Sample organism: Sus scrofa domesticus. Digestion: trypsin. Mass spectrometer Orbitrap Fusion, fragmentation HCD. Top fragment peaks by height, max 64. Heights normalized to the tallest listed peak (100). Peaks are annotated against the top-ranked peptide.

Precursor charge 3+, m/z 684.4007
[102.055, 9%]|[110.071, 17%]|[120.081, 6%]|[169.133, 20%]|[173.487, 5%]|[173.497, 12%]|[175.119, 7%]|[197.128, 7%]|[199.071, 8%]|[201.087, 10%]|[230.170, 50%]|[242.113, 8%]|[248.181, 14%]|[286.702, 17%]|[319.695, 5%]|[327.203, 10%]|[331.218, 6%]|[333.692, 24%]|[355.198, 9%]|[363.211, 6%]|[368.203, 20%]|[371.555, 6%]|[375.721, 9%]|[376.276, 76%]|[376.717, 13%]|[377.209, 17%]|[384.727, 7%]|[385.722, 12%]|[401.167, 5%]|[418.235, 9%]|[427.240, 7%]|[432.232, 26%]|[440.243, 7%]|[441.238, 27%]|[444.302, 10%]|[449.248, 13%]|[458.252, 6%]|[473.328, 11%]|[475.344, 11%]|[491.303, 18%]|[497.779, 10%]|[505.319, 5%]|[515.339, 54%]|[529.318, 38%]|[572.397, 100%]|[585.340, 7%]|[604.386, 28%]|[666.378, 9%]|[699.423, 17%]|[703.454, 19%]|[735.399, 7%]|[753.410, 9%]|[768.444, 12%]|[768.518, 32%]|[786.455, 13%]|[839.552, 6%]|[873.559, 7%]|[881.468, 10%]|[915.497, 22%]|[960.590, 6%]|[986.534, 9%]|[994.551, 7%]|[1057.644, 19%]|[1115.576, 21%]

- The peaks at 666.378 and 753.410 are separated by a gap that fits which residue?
  Measured gap 87.032 versus residue mass 87.032: a match to serine (S).

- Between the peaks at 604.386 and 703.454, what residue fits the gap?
  The peaks are 99.068 apart, matching valine (V) with residue mass 99.068.

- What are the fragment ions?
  {"y(1)+ +K[TMT6plex]": 376.276, "y(2)+ +D": 491.303, "y(3)+ +I": 604.386, "y(4)+ +V": 703.454, "y(6)+ +GL": 873.559, "y(7)+ +S": 960.590, "y(8)+ +P": 1057.644, "b(3)+ +[TMT6plex]-ALD": 529.318, "b(4)+ +H": 666.378, "b(4)++": 333.692, "b(5)+ +S": 753.410, "b(5)++": 377.209, "b(6)+ +Q": 881.468, "b(6)++": 441.238, "b(7)+ +L": 994.551, "b(7)++": 497.779, "b(5)-H2O+": 735.399, "b(5)-H2O++": 368.203, "b(6)-H2O++": 432.232, "internal-PSG": 242.113, "internal-LPSG": 355.198, "Imm-H": 110.071, "intact tag": 230.170}

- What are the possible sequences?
  #1 [TMT6plex]-ALDHSQLPSGLVIDK[TMT6plex], very high, 99%
Looks chimeric with: [TMT6plex]-TLAPSSEAEVAPVPVK[TMT6plex] (3+), giving b(2)+ 444.302, y(2)+ 475.344, b(3)+ 515.339, y(3)+ 572.397, b(5)+ 699.423, y(5)+ 768.518, b(6)+ 786.455, y(6)+ 839.552, b(7)+ 915.497, b(8)+ 986.534, b(9)+ 1115.576